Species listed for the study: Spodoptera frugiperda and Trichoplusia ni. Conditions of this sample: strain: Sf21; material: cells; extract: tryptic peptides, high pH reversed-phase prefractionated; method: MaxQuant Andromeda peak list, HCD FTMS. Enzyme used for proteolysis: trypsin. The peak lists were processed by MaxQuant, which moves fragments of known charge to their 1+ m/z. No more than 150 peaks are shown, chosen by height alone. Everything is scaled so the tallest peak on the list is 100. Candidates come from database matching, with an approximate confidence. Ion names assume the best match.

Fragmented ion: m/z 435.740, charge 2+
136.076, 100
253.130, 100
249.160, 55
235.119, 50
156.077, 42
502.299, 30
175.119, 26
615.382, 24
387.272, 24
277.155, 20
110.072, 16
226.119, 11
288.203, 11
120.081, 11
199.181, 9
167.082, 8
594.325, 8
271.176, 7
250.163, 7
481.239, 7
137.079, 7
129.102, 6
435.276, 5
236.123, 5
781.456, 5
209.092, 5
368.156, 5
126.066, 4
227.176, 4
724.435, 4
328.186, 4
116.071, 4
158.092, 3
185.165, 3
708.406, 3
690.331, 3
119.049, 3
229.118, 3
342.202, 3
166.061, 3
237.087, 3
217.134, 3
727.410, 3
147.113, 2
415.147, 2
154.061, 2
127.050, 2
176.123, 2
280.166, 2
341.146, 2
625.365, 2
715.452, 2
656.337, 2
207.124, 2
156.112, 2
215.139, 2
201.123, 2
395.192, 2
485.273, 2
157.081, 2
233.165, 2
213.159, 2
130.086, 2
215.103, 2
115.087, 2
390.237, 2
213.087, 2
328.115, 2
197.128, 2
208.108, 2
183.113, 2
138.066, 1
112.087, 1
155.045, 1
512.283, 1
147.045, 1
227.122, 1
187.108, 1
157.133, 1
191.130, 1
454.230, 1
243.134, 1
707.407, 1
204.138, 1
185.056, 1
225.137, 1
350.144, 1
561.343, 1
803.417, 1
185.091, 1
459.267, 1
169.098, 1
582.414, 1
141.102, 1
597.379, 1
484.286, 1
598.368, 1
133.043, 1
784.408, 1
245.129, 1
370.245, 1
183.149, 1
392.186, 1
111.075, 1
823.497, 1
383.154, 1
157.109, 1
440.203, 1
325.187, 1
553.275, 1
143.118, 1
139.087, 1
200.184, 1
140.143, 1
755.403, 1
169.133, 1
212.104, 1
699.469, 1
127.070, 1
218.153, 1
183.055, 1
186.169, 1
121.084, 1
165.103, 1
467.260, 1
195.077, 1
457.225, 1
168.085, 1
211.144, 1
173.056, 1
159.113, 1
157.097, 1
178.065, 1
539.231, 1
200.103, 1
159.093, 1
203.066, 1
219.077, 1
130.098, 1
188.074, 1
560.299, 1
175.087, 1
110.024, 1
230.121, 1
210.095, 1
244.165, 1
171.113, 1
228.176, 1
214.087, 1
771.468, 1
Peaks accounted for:
156.077,y1
253.130,y2
368.156,y3
481.239,y4
594.325,y5
707.407,y6
277.155,b2
390.237,b3
138.066,y1-H2O
235.119,y2-H2O
350.144,y3-H2O
249.160,a2
185.091,int(DP-CO)
199.181,int(LI-CO)
201.123,int(LD-CO)
213.087,int(DP)
227.176,int(LI)
229.118,int(LD)
342.202,int(ILD)
110.072,H immonium
136.076,Y immonium
111.075,H immonium 13C
137.079,Y immonium 13C
157.081,y1 13C
200.184,int(LI-CO) 13C
228.176,int(LI) 13C
230.121,int(LD) 13C
236.123,y2-H2O 13C
250.163,a2 13C
Call: YLILDPH
How sure: high
Next best: none found
Modified residues: none
Elemental formula: C42H63N9O11
Cleavages seen: 6 of 6
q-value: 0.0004
Precursor neutral mass: 869.465 Da
Cleavage: one end was not made by the enzyme
Order not shown by the fragments: none